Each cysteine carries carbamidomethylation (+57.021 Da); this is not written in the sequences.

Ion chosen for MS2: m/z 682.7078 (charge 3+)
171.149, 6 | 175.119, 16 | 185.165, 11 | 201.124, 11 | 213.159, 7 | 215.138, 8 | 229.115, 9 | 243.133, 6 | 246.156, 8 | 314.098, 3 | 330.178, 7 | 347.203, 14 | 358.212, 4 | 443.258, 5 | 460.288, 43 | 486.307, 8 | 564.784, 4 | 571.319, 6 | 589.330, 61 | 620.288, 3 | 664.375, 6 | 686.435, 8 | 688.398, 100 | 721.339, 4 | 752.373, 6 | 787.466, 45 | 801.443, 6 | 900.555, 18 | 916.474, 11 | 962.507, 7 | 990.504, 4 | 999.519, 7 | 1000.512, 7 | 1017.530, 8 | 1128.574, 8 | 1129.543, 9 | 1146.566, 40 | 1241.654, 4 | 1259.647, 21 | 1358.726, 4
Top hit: KPFLSLDDTELVVEITAR [99%]
Molecular formula: C92H152N22O30
Monoisotopic mass: 2045.1045 Da
Precursor error: -1.4 ppm
Explained intensity: 87%
Backbone bonds with an ion: 12 of 17
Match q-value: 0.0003
From protein: Venom factor isoform X1 (LOC106592053, A0ABM3DZ83)
Residues whose order the peaks leave open: K1-L4, S5-D7
Matched peaks: y1 = 175.12, int. LV-CO = 185.17, int. LS = 201.12, int. LV = 213.16, int. IT = 215.14, int. EL = 243.13, y2 = 246.16, y3-NH3 = 330.18, y3 = 347.20, int. PFL = 358.21, y4-NH3 = 443.26, y4 = 460.29, b4 = 486.31, b10-H2O++ = 564.78, y5-H2O = 571.32, y5 = 589.33, y6 = 688.40, y7 = 787.47, b7 = 801.44, y8 = 900.56, b8 = 916.47, b9-H2O = 999.52, b9 = 1017.53, b10-NH3 = 1129.54, b10 = 1146.57, b11 = 1259.65, b12 = 1358.73

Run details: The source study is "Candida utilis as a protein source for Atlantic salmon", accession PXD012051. The sample material stems from Salmo salar. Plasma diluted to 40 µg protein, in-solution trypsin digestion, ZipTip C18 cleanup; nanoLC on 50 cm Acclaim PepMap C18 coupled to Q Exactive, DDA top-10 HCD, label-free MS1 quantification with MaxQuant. Recorded for this sample: material: blood plasma. Cleaved with trypsin. Spectra were acquired on Q Exactive.